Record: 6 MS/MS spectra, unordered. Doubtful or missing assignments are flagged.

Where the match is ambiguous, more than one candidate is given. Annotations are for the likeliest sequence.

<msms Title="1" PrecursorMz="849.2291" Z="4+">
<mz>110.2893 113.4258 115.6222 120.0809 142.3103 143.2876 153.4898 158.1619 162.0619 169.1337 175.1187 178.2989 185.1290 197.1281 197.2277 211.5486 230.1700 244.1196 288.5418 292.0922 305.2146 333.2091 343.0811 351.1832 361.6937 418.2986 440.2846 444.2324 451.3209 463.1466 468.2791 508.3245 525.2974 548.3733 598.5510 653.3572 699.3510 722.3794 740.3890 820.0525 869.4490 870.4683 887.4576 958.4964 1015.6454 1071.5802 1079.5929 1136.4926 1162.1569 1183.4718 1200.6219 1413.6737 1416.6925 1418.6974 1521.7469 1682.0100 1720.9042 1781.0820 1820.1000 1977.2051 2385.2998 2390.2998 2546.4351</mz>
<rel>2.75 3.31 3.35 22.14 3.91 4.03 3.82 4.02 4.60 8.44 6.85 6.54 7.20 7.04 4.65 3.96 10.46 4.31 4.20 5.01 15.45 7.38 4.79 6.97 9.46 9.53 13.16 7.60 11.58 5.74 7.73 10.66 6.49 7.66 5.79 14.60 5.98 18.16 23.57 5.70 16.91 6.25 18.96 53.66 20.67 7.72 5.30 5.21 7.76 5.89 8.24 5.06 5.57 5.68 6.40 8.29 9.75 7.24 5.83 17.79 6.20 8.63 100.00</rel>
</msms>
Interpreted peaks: no assignments
Proposed peptide: no reliable match

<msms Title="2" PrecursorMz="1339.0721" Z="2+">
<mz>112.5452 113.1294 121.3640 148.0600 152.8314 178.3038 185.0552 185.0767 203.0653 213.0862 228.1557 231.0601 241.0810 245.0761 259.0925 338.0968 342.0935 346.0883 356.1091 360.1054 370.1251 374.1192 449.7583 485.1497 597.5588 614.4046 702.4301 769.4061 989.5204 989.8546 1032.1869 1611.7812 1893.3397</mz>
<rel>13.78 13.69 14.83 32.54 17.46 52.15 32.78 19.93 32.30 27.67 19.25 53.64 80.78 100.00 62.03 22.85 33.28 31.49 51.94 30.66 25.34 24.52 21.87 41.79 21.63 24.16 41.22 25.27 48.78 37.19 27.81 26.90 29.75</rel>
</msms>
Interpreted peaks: no assignments
Proposed peptide: no confident match

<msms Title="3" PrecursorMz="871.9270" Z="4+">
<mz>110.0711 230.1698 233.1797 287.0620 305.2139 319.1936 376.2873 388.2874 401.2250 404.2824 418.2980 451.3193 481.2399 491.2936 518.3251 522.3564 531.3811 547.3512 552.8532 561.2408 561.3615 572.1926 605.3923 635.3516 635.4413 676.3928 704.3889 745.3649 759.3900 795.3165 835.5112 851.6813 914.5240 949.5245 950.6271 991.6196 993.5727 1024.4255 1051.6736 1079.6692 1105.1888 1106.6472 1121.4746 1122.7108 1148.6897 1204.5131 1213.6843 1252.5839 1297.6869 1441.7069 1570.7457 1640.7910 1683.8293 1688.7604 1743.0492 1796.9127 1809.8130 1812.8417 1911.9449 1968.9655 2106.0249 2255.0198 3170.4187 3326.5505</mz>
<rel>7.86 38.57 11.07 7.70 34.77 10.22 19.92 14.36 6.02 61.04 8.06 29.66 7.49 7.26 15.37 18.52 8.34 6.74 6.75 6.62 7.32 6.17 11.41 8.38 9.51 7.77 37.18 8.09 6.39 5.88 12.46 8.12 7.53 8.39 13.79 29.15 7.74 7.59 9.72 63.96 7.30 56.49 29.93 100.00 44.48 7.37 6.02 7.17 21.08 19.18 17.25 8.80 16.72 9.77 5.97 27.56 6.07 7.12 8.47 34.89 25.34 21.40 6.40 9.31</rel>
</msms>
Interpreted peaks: no assignments
Proposed peptide: none found

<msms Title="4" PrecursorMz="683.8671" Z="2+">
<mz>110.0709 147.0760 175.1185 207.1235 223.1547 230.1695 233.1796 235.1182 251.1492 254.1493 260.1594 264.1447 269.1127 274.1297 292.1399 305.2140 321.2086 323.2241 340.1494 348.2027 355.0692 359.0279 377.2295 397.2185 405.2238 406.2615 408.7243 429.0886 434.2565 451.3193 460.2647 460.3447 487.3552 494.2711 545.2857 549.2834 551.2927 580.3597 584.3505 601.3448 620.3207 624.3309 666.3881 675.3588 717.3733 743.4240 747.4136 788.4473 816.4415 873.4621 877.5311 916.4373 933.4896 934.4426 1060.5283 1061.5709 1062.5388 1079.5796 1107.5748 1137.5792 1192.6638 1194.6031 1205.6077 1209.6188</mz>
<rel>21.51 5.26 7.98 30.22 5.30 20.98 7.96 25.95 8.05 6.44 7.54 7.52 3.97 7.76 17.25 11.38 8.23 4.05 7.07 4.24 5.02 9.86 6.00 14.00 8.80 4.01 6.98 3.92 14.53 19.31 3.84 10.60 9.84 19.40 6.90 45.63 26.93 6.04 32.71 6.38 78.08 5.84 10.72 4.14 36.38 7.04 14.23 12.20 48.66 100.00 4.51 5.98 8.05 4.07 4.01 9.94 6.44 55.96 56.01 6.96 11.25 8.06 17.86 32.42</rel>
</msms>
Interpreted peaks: no assignments
Proposed peptide: no reliable match

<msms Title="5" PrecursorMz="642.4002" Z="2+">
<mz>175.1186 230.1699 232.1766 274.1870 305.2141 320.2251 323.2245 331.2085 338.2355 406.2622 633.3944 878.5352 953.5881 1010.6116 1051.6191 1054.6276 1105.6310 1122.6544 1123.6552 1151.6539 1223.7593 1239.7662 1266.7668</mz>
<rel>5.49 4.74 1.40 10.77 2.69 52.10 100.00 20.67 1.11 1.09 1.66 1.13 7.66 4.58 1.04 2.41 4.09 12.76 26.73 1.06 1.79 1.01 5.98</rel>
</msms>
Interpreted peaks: no assignments
Proposed peptide: no reliable match

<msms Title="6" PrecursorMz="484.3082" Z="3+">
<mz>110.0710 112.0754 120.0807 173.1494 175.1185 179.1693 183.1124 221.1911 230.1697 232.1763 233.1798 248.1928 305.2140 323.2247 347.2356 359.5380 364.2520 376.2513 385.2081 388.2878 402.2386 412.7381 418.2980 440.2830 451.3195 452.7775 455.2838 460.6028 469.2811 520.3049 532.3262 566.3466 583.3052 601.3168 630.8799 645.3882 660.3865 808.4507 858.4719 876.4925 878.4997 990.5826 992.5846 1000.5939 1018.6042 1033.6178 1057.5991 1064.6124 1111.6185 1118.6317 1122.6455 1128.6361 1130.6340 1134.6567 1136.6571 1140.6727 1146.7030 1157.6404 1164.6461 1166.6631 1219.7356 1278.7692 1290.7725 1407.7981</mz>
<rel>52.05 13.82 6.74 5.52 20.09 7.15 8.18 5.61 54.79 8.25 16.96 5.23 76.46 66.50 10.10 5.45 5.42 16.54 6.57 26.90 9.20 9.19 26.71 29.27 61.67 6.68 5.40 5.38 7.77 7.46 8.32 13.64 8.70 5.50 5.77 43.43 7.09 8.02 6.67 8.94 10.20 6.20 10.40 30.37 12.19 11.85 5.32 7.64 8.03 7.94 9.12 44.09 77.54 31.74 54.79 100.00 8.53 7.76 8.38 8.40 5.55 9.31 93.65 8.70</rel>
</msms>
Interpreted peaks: no assignments
Proposed peptide: not identified

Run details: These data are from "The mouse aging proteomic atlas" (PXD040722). The sample was prepared from Mus musculus. Proteolysis: trypsin. The mass spectrometer used for acquisition was Orbitrap Fusion Lumos.